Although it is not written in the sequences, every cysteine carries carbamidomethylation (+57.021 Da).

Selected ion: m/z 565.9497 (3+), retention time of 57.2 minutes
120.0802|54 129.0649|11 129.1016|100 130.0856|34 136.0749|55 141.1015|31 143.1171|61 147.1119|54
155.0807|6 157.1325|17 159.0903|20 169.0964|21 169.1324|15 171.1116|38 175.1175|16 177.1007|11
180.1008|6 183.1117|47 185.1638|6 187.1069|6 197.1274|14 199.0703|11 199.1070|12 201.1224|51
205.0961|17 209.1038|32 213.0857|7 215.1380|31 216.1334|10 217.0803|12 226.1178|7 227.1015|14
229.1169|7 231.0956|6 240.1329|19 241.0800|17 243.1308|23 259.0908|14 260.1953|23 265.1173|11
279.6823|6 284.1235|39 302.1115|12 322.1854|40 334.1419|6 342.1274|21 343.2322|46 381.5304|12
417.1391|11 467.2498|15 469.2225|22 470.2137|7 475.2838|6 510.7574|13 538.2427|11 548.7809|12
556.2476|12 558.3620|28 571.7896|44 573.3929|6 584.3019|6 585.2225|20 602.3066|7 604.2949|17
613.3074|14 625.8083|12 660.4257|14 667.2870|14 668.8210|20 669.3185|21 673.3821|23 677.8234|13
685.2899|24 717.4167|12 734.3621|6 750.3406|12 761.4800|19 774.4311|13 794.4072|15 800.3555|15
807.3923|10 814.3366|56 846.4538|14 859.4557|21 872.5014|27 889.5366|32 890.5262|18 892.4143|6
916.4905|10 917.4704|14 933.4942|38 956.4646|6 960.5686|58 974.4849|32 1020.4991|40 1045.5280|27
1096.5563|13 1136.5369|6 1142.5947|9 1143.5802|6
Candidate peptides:
1. EVLEEYSENKNTLK | 0.99
PTMs: none
Molecular formula: C73H118N18O28
Theoretical neutral mass: 1694.8363 Da
Mass error: -5.3 ppm
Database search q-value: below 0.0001
Protein: Dynamin-like GTPase OPA1, mitochondrial (MEDL_40727, A0A8S3TBF0)
Organism: Mytilus edulis
Stretches of unproven order: E1-V2, S7-E8, N9-K10, N11-T12
Explained peaks:
* 129.10 = y(1)-H2O
* 130.09 = y(1)-NH3
* 136.07 = imm(Y)
* 147.11 = y(1)
* 201.12 = a(2)
* 229.12 = b(2)
* 260.20 = y(2)
* 343.23 = y(3)-H2O
* 467.25 = y(8)++
* 475.28 = y(4)
* 548.78 = y(9)++
* 604.29 = y(10)-H2O++
* 613.31 = y(10)++
* 668.82 = y(11)-H2O++
* 669.32 = y(11)-H2O++ isotope
* 677.82 = y(11)++
* 717.42 = y(6)
* 734.36 = y(12)++
* 933.49 = y(8)
* 1096.56 = y(9)

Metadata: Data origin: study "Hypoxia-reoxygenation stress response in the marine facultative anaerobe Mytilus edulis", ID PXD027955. Sample origin: Mytilus edulis. The sample: material: digestive gland mitochondria; extract: phosphoprotein enrichment; treatment: normoxic control. Digestion protease: trypsin. The spectra were recorded on Q Exactive.